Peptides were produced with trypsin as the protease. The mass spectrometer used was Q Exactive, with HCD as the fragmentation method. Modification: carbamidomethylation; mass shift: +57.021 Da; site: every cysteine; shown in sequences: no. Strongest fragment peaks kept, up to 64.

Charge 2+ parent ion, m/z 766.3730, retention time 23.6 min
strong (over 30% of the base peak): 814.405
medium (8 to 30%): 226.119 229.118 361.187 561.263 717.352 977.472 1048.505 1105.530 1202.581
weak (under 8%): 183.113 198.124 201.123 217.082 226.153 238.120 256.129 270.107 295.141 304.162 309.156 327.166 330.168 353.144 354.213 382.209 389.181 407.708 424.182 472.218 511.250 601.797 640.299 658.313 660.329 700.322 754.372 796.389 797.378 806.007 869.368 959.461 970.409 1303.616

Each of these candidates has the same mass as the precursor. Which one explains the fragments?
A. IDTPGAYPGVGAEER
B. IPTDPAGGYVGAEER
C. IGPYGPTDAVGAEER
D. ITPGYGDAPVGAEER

A, which is IDTPGAYPGVGAEER. Totals of matched b and y ions: 14 for A, 4 for B, 3 for C and 4 for D.

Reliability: 0.99
Fragment annotation: 304.162 [y2], 561.263 [y5], 660.329 [y6], 717.352 [y7], 814.405 [y8], 407.708 [y8++], 977.472 [y9], 1048.505 [y10], 1105.530 [y11], 1202.581 [y12], 601.797 [y12++], 1303.616 [y13], 229.118 [b2], 330.168 [b3], 796.389 [y8-H2O], 959.461 [y9-H2O], 797.378 [b8-H2O], 201.123 [a2], 217.082 [internal-DT], 226.119 [internal-PGA], 238.120 [internal-TPG-H2O], 256.129 [internal-TPG], 327.166 [internal-TPGA], 382.209 [internal-PGVGA], 389.181 [internal-PGAY], 511.250 [internal-PGVGAE]